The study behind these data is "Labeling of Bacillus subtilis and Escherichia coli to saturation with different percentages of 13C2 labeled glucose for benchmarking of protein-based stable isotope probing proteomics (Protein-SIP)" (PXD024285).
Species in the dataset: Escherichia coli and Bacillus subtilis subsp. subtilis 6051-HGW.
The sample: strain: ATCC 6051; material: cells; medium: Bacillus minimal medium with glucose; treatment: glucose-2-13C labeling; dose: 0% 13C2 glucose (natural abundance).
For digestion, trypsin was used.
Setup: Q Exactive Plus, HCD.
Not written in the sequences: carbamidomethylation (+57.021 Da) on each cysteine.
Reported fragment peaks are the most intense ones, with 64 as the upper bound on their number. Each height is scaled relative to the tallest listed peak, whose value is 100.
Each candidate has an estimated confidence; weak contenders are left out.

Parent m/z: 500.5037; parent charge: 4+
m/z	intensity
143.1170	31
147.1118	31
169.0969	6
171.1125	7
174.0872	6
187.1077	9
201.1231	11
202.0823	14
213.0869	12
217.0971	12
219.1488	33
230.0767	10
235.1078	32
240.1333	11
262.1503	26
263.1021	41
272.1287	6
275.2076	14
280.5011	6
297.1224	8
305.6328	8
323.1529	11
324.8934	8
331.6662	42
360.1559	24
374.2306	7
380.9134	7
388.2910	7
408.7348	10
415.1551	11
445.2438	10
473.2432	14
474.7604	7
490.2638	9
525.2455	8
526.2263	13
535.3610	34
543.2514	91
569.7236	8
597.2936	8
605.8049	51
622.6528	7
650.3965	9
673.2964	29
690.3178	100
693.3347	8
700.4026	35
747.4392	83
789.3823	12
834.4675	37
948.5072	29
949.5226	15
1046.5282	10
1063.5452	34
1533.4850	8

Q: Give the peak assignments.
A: {"147.1118": "y1", "275.2076": "y2", "388.2910": "y3", "535.3610": "y4", "650.3965": "y5", "747.4392": "y6", "374.2306": "y6++", "834.4675": "y7", "948.5072": "y8", "474.7604": "y8++", "1063.5452": "y9", "605.8049": "y10++", "543.2514": "b5", "272.1287": "b5++", "690.3178": "b6", "789.3823": "b7", "408.7348": "y7-H2O++", "1046.5282": "y9-NH3", "597.2936": "y10-NH3++", "240.1333": "b2-NH3", "525.2455": "b5-H2O", "526.2263": "b5-NH3", "673.2964": "b6-NH3", "174.0872": "internal-NS-CO", "202.0823": "internal-NS", "213.0869": "internal-PD", "230.0767": "internal-ND", "235.1078": "internal-DF-CO", "263.1021": "internal-DF", "360.1559": "internal-PDF", "415.1551": "internal-QGND"}

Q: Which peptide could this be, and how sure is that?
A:
1. KQGNDFVFDNSPDFLKK: 99%

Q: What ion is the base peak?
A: The peak at m/z 690.3178 is the ion b6, which here means the first 6 residues (KQGNDF), charge 1+.